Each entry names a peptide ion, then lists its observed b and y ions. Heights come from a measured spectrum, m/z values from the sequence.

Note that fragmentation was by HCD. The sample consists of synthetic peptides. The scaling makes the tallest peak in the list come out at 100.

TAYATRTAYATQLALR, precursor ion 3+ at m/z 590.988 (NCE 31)
ion 799.936: 100 y14(2+) / ion 718.404: 34 y13(2+) / ion 173.092: 25 b2 / ion 472.324: 15 y4 / ion 701.430: 12 y6 / ion 682.886: 12 y12(2+) / ion 835.455: 11 y15(2+) / ion 836.426: 10 b8
ion 600.383: 10 y5 / ion 359.240: 10 y3 / ion 772.468: 8 y7 / ion 175.119: 7 y1 / ion 336.155: 5 b3 / ion 664.341: 5 b6 / ion 999.489: 4 b9 / ion 935.531: 3 y8
ion 1070.526: 3 b10 / ion 288.203: 3 y2 / ion 632.362: 2 y11(2+) / ion 500.248: 2 b9(2+) / ion 1107.616: 2 y10 / ion 765.389: 2 b7 / ion 351.219: 1 y6(2+) / ion 1006.568: 1 y9
ion 418.717: 1 b8(2+) / ion 383.198: 1 b7(2+) / ion 1171.574: 1 b11 / ion 407.193: 1 b4 / ion 332.674: 1 b6(2+) / ion 586.291: 1 b11(2+) / ion 742.381: 1 b14(2+) / ion 535.767: 1 b10(2+)
ion 1299.633: 1 b12 / ion 706.862: 1 b13(2+) / ion 300.695: 1 y5(2+) / ion 650.320: 1 b12(2+)

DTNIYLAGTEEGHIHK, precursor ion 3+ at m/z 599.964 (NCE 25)
ion 677.841: 100 y12(2+) / ion 791.393: 43 b7 / ion 791.405: 43 y14(2+) / ion 596.309: 35 y11(2+) / ion 539.767: 24 y10(2+) / ion 734.383: 23 y13(2+) / ion 331.125: 20 b3 / ion 217.082: 14 b2
ion 444.209: 11 b4 / ion 504.249: 10 y9(2+) / ion 1078.505: 7 b10 / ion 1078.528: 7 y10 / ion 1007.490: 6 y9 / ion 284.172: 4 y2 / ion 720.379: 3 y6 / ion 591.336: 3 y5
ion 147.113: 2 y1 / ion 849.421: 2 y7 / ion 848.415: 2 b8 / ion 1191.612: 1 y11 / ion 950.469: 1 y8 / ion 607.272: 1 b5 / ion 397.256: 1 y3 / ion 475.738: 1 y8(2+)
ion 1354.675: 1 y12

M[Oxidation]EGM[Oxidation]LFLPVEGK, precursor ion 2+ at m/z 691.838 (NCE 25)
ion 529.298: 100 y5 / ion 789.451: 36 y7 / ion 642.382: 32 y6 / ion 854.379: 30 b7 / ion 1106.591: 23 y10 / ion 277.085: 23 b2 / ion 902.535: 21 y8 / ion 204.134: 18 y2
ion 481.142: 17 b4 / ion 741.295: 14 b6 / ion 333.177: 14 y3 / ion 594.226: 13 b5 / ion 334.107: 10 b3 / ion 1049.570: 7 y9 / ion 1050.500: 6 b9 / ion 1179.542: 5 b10
ion 1235.634: 4 y11 / ion 147.113: 4 y1 / ion 432.245: 3 y4 / ion 553.799: 1 y10(2+) / ion 618.321: 1 y11(2+) / ion 525.289: 1 y9(2+)

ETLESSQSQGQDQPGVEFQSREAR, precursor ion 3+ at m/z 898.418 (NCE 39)
ion 702.355: 100 y12(2+) / ion 638.326: 69 y11(2+) / ion 246.156: 63 y2 / ion 175.119: 47 y1 / ion 231.098: 35 b2 / ion 959.954: 30 y17(2+) / ion 852.408: 30 y15(2+) / ion 447.233: 19 y7(2+)
ion 1111.015: 18 y20(2+) / ion 1067.499: 16 y19(2+) / ion 375.199: 15 y3 / ion 344.182: 13 b3 / ion 893.459: 12 y7 / ion 511.754: 12 y8(2+) / ion 1275.644: 10 y11 / ion 1175.536: 9 y21(2+)
ion 589.799: 9 y10(2+) / ion 916.438: 8 y16(2+) / ion 759.868: 7 y13(2+) / ion 1022.501: 5 y8 / ion 1023.983: 5 y18(2+) / ion 823.898: 5 y14(2+) / ion 618.332: 5 y5 / ion 309.670: 5 y5(2+)
ion 1403.703: 5 y12 / ion 1178.591: 4 y10 / ion 473.224: 4 b4 / ion 373.699: 4 y6(2+) / ion 531.300: 3 y4

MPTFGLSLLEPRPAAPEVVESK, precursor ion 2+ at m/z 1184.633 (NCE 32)
ion 1279.700: 100 y12 / ion 234.145: 44 y2 / ion 1721.943: 33 y16 / ion 1521.827: 31 y14 / ion 1119.112: 30 y21(2+) / ion 1408.743: 30 y13 / ion 330.148: 24 b3 / ion 363.187: 24 y3
ion 462.256: 24 y4 / ion 1089.565: 22 b10 / ion 787.420: 21 y7 / ion 1020.062: 18 y19(2+) / ion 647.322: 17 b6 / ion 1581.846: 15 b15 / ion 1892.049: 15 y18 / ion 1068.064: 15 b20(2+)
ion 1634.911: 14 y15 / ion 1070.586: 12 y20(2+) / ion 561.324: 12 y5 / ion 861.475: 12 y16(2+) / ion 954.008: 12 b18(2+) / ion 1003.543: 11 b19(2+) / ion 534.238: 11 b5 / ion 847.438: 10 b8
ion 1026.547: 10 y10 / ion 734.354: 10 b7 / ion 1807.941: 9 b17 / ion 946.528: 9 y18(2+) / ion 960.522: 9 b9 / ion 1342.719: 8 b12 / ion 918.017: 8 y17(2+) / ion 147.113: 8 y1
ion 904.474: 8 b17(2+) / ion 477.217: 8 b4 / ion 229.101: 6 b2 / ion 1907.010: 6 b18 / ion 1111.580: 5 b21(2+) / ion 791.427: 5 b15(2+) / ion 1835.027: 4 y17 / ion 1510.809: 4 b14
ion 640.354: 3 y12(2+) / ion 858.457: 3 y8

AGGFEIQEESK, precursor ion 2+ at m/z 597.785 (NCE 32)
ion 862.415: 100 y7 / ion 733.373: 94 y6 / ion 620.289: 56 y5 / ion 492.230: 35 y4 / ion 234.145: 26 y2 / ion 186.087: 25 b3 / ion 129.066: 21 b2 / ion 1066.505: 18 y9
ion 363.187: 15 y3 / ion 1009.484: 14 y8 / ion 1123.527: 14 y10 / ion 462.198: 14 b5 / ion 333.156: 10 b4 / ion 147.113: 8 y1 / ion 505.245: 7 y8(2+) / ion 575.282: 4 b6
ion 310.648: 1 y5(2+) / ion 703.341: 1 b7 / ion 367.190: 1 y6(2+) / ion 562.267: 1 y10(2+) / ion 832.384: 1 b8 / ion 431.711: 1 y7(2+)